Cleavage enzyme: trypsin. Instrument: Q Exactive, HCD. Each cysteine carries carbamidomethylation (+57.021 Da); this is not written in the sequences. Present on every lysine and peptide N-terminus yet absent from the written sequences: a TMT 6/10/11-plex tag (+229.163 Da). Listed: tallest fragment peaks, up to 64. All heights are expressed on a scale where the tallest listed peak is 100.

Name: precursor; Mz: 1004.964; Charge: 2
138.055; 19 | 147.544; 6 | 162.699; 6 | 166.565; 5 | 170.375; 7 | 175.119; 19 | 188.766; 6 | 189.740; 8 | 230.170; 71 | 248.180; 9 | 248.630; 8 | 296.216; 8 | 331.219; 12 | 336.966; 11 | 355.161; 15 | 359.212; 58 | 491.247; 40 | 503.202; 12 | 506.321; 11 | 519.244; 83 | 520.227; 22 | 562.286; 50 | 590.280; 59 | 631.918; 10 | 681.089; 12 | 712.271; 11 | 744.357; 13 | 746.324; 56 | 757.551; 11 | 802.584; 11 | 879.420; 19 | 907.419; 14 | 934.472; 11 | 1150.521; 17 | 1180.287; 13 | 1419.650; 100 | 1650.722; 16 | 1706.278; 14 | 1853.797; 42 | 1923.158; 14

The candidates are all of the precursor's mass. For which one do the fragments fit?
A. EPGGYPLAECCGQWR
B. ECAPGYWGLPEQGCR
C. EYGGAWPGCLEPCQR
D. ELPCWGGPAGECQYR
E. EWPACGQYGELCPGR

B

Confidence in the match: 0.99
Assignments:
175.119	y1 +R
520.227	y4 +QGC
746.324	y6 +PE
1419.650	y12
1650.722	y14 +CA
359.212	b1 +E
519.244	b2 +C
590.280	b3 +A
744.357	b5 +PG
907.419	b6 +Y
1150.521	b8 +WG
503.202	y4-NH3
331.219	a1
491.247	a2
562.286	a3
879.420	a6
355.161	internal-PEQ
230.170	intact tag